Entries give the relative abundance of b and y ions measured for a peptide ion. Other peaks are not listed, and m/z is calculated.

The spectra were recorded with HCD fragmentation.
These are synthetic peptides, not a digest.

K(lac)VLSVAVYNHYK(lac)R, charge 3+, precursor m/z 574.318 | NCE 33
175.119[474] = y1
300.192[406] = b2
338.182[103] = y4^2
375.235[104] = y2
395.204[68] = y5^2
413.276[100] = b3
476.735[151] = y6^2
526.270[200] = y7^2
538.298[223] = y3
561.788[385] = y8^2
611.322[229] = y9^2
654.838[423] = y10^2
675.357[236] = y4
711.380[546] = y11^2
760.915[36] = y12^2
789.400[431] = y5
952.464[999] = y6
1051.532[499] = y7
1122.569[483] = y8
1221.637[85] = y9
1308.670[115] = y10

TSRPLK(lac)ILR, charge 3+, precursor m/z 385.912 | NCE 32
173.098[41] = b3^2
175.119[606] = y1
189.087[28] = b2
201.147[13] = y3^2
278.166[26] = b5^2
288.203[185] = y2
301.205[22] = y4^2
345.188[56] = b3
378.224[58] = b6^2
401.287[349] = y3
406.274[97] = y6^2
434.766[7] = b7^2
484.324[162] = y7^2
527.840[999] = y8^2
555.325[76] = b5
601.403[116] = y4
755.441[39] = b6
811.540[68] = y6

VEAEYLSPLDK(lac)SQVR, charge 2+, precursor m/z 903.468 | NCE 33
175.119[774] = y1
229.118[546] = b2
300.155[353] = b3
429.198[134] = b4
489.278[66] = y4
507.783[69] = y8^2
592.261[66] = b5
689.394[199] = y5
804.421[60] = y6
889.430[223] = b8
917.505[53] = y7
1014.558[999] = y8
1101.590[826] = y9
1214.674[269] = y10
1317.657[41] = b11
1377.737[127] = y11

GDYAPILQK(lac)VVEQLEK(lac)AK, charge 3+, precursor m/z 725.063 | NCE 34
147.113[185] = y1
173.056[79] = b2
218.150[264] = y2
336.119[999] = b3
407.156[201] = b4
418.266[558] = y3
504.209[57] = b5
547.309[475] = y4
617.293[72] = b6
660.393[383] = y5
730.377[51] = b7
788.451[276] = y6
858.436[61] = b8
884.017[75] = y14^2
917.494[592] = y7
1016.562[668] = y8
1058.552[62] = b9
1115.631[390] = y9
1315.747[234] = y10
1443.805[71] = y11
1556.889[80] = y12